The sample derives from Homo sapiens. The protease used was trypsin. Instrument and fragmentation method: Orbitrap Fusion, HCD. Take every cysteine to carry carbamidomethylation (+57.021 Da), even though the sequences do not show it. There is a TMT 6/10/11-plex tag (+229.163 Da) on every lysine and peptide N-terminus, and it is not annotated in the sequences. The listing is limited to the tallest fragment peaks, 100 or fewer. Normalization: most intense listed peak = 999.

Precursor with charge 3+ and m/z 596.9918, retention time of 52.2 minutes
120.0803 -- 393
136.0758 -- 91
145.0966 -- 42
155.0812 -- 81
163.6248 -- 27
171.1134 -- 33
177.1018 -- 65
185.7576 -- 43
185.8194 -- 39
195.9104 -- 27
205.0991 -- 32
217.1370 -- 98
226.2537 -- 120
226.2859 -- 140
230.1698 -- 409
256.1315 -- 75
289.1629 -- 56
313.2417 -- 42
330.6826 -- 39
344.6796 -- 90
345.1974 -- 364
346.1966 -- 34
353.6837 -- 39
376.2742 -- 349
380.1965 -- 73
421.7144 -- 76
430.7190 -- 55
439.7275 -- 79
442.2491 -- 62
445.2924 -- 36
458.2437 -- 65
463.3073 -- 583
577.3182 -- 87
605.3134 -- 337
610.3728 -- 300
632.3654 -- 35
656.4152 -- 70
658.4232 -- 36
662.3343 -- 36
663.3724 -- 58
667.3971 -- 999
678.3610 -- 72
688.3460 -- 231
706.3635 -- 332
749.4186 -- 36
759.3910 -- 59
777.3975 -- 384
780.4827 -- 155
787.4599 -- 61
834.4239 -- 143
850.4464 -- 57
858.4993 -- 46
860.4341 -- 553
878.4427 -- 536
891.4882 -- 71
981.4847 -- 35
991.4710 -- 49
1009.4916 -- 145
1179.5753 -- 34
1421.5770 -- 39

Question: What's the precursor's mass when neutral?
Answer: The m/z less the proton mass (1.00728), all multiplied by 3, is 1787.954 Da.

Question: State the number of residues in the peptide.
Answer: Its length is 12 residues.

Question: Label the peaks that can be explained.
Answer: 376.2742: y1 +K, 463.3073: y2 +S, 610.3728: y3 +F, 667.3971: y4 +G, 780.4827: y5 +I, 345.1974: b1 +D, 442.2491: b2 +P, 605.3134: b3 +Y, 706.3635: b4 +T, 777.3975: b5 +A, 878.4427: b6 +T, 1009.4916: b7 +M, 1179.5753: b9 +IG, 445.2924: y2-H2O, 688.3460: b4-H2O, 759.3910: b5-H2O, 860.4341: b6-H2O, 991.4710: b7-H2O, 577.3182: a3, 678.3610: a4, 850.4464: a6, 981.4847: a7, 171.1134: int. IG, 177.1018: int. GF-CO, 205.0991: int. GF, 120.0803: immonium F, 136.0758: immonium Y, 230.1698: cleaved tag

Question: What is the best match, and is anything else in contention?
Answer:
1. DPYTATMIGFSK	0.99

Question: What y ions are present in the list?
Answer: y1, y2, y3, y4 and y5.

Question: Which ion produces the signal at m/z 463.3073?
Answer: The annotation at m/z 463.3073 is y2, which stands for the last 2 residues (SK), charge 1+.

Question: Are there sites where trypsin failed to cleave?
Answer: There are none.